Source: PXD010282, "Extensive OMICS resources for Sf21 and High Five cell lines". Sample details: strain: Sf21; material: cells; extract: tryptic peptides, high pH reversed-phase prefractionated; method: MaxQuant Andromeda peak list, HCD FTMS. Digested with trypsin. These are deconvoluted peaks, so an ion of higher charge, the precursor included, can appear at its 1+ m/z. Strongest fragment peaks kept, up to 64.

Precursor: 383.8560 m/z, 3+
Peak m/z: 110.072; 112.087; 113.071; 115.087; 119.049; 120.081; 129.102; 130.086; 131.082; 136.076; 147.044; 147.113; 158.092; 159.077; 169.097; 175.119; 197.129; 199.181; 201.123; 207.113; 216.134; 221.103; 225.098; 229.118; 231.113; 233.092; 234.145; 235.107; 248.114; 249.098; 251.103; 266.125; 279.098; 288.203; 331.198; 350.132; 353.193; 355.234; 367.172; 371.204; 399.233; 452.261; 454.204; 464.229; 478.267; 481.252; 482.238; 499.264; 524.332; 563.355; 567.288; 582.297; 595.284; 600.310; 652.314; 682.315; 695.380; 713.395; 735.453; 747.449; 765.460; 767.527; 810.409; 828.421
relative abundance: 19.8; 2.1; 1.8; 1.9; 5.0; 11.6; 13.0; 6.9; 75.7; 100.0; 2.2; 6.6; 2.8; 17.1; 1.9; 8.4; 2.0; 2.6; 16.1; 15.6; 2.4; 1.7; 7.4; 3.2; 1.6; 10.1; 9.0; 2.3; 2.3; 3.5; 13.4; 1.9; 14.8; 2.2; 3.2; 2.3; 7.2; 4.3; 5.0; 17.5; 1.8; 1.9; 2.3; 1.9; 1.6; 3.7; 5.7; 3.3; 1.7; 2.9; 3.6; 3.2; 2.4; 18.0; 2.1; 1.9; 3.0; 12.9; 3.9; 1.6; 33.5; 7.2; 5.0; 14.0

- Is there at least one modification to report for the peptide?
  No modifications to list.

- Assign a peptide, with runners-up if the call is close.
  SAYDLTQHSK, 99%

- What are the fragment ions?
  147.113	y(1) +K
234.145	y(2) +S
371.204	y(3) +H
499.264	y(4) +Q
600.310	y(5) +T
713.395	y(6) +L
828.421	y(7) +D
159.077	b(2) +SA
129.102	y(1)-H2O
130.086	y(1)-NH3
216.134	y(2)-H2O
353.193	y(3)-H2O
481.252	y(4)-H2O
482.238	y(4)-NH3
582.297	y(5)-H2O
695.380	y(6)-H2O
810.409	y(7)-H2O
131.082	a(2)
201.123	internal DL-CO
207.113	internal AY-CO
225.098	internal HS
229.118	internal DL
235.107	internal AY
251.103	internal YD-CO
266.125	internal QH
279.098	internal YD
350.132	internal AYD
367.172	internal TQH
454.204	internal TQHS
110.072	immonium H
136.076	immonium Y

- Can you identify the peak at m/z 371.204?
  m/z 371.204 is assigned as y(3), that is, the last 3 residues (HSK), charge 1+.

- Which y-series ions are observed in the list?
  y1, y2, y3, y4, y5, y6 and y7.

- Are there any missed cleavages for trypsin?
  Missed sites: 0.

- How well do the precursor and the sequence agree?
  Against the calculated m/z of 383.8560, the error is 0.0 ppm.